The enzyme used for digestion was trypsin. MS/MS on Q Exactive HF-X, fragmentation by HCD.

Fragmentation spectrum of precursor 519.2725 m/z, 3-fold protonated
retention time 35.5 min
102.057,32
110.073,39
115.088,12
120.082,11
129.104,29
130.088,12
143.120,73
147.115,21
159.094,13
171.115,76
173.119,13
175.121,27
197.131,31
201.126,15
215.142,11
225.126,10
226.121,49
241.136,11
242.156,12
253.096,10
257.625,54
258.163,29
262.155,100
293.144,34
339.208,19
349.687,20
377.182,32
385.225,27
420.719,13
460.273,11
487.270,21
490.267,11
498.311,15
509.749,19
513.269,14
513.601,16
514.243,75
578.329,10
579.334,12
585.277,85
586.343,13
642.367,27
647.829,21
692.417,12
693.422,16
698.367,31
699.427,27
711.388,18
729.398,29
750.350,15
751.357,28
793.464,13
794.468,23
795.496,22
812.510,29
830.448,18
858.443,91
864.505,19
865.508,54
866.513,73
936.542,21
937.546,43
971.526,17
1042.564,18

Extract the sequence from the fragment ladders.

The precursor's neutral mass is 1554.796 Da, given m/z 519.2725 and charge 3+.

y series, reading in from the C-terminus, initial value water plus a proton (19.018):
y1 175.121: +156.103 = R
y2 262.155: +87.034 = S
y3 377.182: +115.027 = D
y4 514.243: +137.061 = H
y5 585.277: +71.034 = A
y6 698.367: +113.090 = L/I
From the end of the y ladder to the whole peptide (MH+): 857.44 = a stretch of undetermined residues

b series, reading in from the N-terminus, initial value a proton (1.007):
b ion 385.225: +384.218 = a stretch of undetermined residues
b ion 498.311: +113.086 = L/I
b ion 642.367: +144.056 = a gap consistent with G + S
b ion 729.398: +87.031 = S
b ion 858.443: +129.045 = E
b ion 971.526: +113.083 = L/I
b ion 1042.564: +71.038 = A

Combined: [gap 384.218]L[gap 144.056]SELAHDSR. These steps give only the mass of each gap. L stands for leucine or isoleucine, which have the same mass.

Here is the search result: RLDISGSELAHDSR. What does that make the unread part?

- RLD: calculated 384.212, observed 384.218
- SG: calculated 144.053, observed 144.056
Calculated mass 1554.775 Da; observed 1554.796 Da.

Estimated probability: 99%
Assigned peaks: y2 262.155, b8 858.443, y5 585.277, y4 514.243, y4++ 257.625, imm H 110.073, y5++ 293.144, y3 377.182, imm E 102.057, y6 698.367, b7 729.398, b6 642.367, y1 175.121, b3 385.225, b12++ 647.829, y6++ 349.687, b7-H2O 711.388, b10 1042.564, a8 830.448, b9 971.526, precursor-NH3+++ 513.601, b4 498.311, int. IS 201.126, precursor-H2O+++ 513.269, b8-H2O++ 420.719, int. HD 253.096